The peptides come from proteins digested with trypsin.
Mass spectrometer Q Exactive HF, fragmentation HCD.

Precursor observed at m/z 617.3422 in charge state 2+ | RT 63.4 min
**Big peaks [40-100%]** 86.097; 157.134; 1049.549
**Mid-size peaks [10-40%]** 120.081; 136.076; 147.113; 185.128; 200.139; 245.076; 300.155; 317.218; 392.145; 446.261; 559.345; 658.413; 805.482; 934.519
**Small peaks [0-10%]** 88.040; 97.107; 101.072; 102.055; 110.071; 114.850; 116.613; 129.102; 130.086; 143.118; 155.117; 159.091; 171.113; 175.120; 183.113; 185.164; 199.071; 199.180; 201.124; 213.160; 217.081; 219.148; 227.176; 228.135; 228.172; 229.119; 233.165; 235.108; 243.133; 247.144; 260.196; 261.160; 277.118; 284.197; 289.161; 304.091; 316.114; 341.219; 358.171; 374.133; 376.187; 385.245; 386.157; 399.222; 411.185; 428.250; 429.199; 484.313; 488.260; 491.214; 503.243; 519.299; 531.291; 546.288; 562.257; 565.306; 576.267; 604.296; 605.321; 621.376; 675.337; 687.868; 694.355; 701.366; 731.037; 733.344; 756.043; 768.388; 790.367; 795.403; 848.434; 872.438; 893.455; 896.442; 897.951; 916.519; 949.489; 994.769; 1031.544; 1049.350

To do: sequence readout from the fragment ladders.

With m/z 617.3422 and charge 2+, the precursor has a neutral mass of 1232.670 Da.

The y ladder begins at 19.018 (water plus a proton) and is read from the C-terminus:
y1 147.113: +128.095 = K
y2 260.196: +113.083 = L/I
y3 317.218: +57.022 = G
y4 446.261: +129.043 = E
y5 559.345: +113.084 = L/I
y6 658.413: +99.068 = V
y7 805.482: +147.069 = F
y8 934.519: +129.037 = E
y9 1049.549: +115.030 = D
Interval from the last y ion to the full peptide (MH+): 184.13 = tentatively A + L/I, order unknown

b-ion series, N-terminus onward, starting at 1.007 (a proton):
b2 185.128: +184.121 = tentatively A + L/I, order unknown
b3 300.155: +115.027 = D
b4 429.199: +129.044 = E
b5 576.267: +147.068 = F
b6 675.337: +99.070 = V

Putting the steps together: <184.121>DEFVLEGLK. This is not a full sequence. Any L could be I.

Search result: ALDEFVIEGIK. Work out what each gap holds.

AL weighs 184.121, for the gap of 184.121.
Calculated mass 1232.665 Da; observed 1232.670 Da.

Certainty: 99%
Assignments: 147.11: y1 | 260.20: y2 | 317.22: y3 | 446.26: y4 | 559.35: y5 | 658.41: y6 | 805.48: y7 | 934.52: y8 | 1049.55: y9 | 185.13: b2 | 300.16: b3 | 429.20: b4 | 576.27: b5 | 675.34: b6 | 129.10: y1-H2O | 130.09: y1-NH3 | 428.25: y4-H2O | 916.52: y8-H2O | 1031.54: y9-H2O | 411.19: b4-H2O | 157.13: a2 | 143.12: GI-CO internal | 171.11: GI internal | 185.16: VI-CO internal | 201.12: LD-CO internal | 213.16: VI internal | 217.08: DE-CO internal | 219.15: FV-CO internal | 229.12: LD internal | 243.13: IE internal | 245.08: DE internal | 247.14: FV internal | 277.12: EF internal | 374.13: DEF-H2O internal | 376.19: EFV internal | 392.15: DEF internal | 399.22: VIEG internal | 491.21: DEFV internal | 86.10: immonium L/I | 88.04: immonium D | 102.06: immonium E | 120.08: immonium F